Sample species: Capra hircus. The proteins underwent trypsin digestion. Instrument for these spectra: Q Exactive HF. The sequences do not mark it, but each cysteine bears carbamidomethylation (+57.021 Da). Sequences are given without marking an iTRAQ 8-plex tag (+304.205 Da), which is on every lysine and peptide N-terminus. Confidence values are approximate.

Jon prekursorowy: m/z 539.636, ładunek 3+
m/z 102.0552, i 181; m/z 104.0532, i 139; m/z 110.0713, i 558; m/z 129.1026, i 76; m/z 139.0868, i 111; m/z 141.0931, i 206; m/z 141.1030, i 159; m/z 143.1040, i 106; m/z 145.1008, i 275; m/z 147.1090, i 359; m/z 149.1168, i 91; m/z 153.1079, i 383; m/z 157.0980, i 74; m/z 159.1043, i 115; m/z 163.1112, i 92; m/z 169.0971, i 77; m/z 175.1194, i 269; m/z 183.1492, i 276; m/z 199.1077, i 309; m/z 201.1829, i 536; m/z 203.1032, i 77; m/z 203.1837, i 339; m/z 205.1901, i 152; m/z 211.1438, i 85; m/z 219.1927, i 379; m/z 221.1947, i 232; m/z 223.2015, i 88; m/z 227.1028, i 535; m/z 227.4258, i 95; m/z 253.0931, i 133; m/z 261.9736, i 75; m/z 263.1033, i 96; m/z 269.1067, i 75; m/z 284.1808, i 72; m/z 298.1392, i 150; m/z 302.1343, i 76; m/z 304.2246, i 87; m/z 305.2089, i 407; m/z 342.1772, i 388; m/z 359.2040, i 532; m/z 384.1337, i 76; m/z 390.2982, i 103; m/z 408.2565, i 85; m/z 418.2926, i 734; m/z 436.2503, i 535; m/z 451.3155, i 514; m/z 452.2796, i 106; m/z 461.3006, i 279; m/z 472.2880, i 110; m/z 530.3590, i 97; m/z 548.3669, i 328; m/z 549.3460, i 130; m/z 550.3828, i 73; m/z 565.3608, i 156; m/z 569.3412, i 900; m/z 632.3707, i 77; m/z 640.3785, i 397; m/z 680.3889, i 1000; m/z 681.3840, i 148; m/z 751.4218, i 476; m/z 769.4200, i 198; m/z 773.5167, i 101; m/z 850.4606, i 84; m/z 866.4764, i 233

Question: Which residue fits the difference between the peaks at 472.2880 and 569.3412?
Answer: Spacing 97.0532 -> proline (P), residue mass 97.0528.

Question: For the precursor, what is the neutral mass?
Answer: Neutral mass: 1615.886 Da; formula: (m/z − 1.00728) × 3.

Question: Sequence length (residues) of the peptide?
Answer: 12 residues.

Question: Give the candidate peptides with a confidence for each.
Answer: LFDAPEAPLPSR
Certainty: confident

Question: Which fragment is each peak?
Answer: 102.06 -> immonium E, 175.12 -> y1, 298.14 -> internal APE, 342.18 -> y3-NH3, 359.20 -> y3, 390.30 -> a1, 418.29 -> b1, 472.29 -> y4, 565.36 -> b2, 569.34 -> y5, 640.38 -> y6, 680.39 -> b3, 751.42 -> b4, 769.42 -> y7, 866.48 -> y8

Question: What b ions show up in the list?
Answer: b1, b2, b3 and b4.

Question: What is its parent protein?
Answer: Serine/threonine-protein kinase mTOR (MTOR, A0A452FCH1), residues 1121 to 1132; the same sequence is also encoded elsewhere (other genes: 1).